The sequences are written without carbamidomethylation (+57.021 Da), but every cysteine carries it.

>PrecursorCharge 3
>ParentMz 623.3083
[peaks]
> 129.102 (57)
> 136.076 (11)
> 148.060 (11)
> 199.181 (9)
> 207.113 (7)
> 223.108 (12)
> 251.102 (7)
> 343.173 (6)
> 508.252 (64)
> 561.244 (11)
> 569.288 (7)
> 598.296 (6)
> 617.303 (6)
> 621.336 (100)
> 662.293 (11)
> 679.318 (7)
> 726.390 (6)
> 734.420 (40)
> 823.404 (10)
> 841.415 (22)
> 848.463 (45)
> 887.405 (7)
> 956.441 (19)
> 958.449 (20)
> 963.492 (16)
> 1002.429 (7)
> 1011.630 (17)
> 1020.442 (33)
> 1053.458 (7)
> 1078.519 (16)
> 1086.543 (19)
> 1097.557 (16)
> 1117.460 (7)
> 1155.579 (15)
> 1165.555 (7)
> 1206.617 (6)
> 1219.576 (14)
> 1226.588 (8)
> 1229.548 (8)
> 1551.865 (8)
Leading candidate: GERAM(ox)TKDN(deam)NLLGRFE
Est. probability: 0.85
Chemical formula: C77H126N24O28S; Explained intensity: 64%; Bonds covered: 11 of 15; Order not shown by the fragments: G1-E2, A4-M5, G13-F15
Interpreted peaks: 148.06 = y1, 508.25 = y4, 621.34 = y5, 734.42 = y6, 848.46 = y7, 963.49 = y8, 1078.52 = y9, 1206.62 = y10, 841.42 = y14(2+), 343.17 = b3, 561.24 = b5, 662.29 = b6, 1020.44 = b9, 598.30 = b6-64, 726.39 = b7-64, 887.41 = b8-18, 956.44 = b9-64, 1002.43 = b9-18, 1117.46 = b10-17, 1229.55 = b11-18, 617.30 = prec-18(3+)

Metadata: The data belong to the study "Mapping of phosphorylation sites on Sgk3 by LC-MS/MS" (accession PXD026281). The analysed material came from Homo sapiens. The study maps phosphorylation sites on recombinant human Sgk3 kinase purified from two expression hosts, insect Sf9 cells and human HEK 293T cells, to check stimulation loop, turn motif and hydrophobic motif phosphorylation. Each purified protein was digested with GluC and analysed by LC-MS/MS. Experimental condition: strain: HEK 293T cells (expression host); material: purified recombinant Sgk3 protein; extract: GluC digest. Proteins were digested with Glu-C. The mass spectrometer used for acquisition was Q Exactive. Where isotope peaks gave a fragment's charge, it was converted to its singly charged m/z.